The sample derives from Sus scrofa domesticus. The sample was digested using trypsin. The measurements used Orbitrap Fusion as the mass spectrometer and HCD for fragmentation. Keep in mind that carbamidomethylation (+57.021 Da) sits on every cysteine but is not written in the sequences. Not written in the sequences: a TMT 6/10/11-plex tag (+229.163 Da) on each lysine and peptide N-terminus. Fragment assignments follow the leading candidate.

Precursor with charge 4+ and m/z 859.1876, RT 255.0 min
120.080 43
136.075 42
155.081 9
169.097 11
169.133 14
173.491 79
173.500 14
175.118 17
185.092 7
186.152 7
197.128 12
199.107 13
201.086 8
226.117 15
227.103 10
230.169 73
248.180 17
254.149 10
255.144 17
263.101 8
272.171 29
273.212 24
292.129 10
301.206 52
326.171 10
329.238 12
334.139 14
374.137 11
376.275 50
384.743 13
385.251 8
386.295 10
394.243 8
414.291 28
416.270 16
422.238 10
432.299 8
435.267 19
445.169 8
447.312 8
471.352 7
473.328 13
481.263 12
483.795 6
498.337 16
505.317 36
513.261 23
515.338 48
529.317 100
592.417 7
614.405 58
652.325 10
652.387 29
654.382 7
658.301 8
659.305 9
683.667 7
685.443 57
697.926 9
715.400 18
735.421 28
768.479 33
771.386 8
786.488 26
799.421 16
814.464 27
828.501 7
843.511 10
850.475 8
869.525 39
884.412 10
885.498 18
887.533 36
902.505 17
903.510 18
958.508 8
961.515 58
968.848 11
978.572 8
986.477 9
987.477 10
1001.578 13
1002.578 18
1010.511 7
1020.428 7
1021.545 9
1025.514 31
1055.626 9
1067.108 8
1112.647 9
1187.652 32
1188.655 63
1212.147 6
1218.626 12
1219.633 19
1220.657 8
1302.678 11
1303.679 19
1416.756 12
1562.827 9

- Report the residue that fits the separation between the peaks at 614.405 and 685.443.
  Observed difference: 71.038. Matching residue: alanine (A). Residue mass: 71.037.

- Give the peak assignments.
  376.275 = y1 +K, 505.317 = y2 +E, 652.387 = y3 +F, 799.421 = y4 +M(ox), 1025.514 = y6 +PE, 513.261 = y6 2+, 329.238 = b1 +V, 416.270 = b2 +S, 515.338 = b3 +V, 614.405 = b4 +V, 685.443 = b5 +A, 786.488 = b6 +T, 887.533 = b7 +T, 1055.626 = b9 +PA, 1112.647 = b10 +G, 735.421 = y4-CH4SO, 961.515 = y6-CH4SO, 481.263 = y6-CH4SO 2+, 768.479 = b6-H2O, 869.525 = b7-H2O, 226.117 = internal PAG, 254.149 = internal GPV, 326.171 = internal PVE, 334.139 = internal AFD, 374.137 = internal PEM(ox), 422.238 = internal PAGPV, 659.305 = internal PVEAFD, 120.080 = immonium F, 136.075 = immonium Y, 230.169 = tag ion

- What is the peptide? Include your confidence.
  {"VSVVATTPAGPVEAFDFAEYQPEM(ox)FEK": 0.99}
Probable co-eluting peptide: AIDWVAFGEIIPR (2+, m/z 858.49): 175.118 = y1, 272.171 = y2, 414.291 = b2, 498.337 = y4, 529.317 = b3, 715.400 = b4, 814.464 = b5, 885.498 = b6, 902.505 = y8, 1001.578 = y9, 1187.652 = y10, 1218.626 = b9, 1302.678 = y11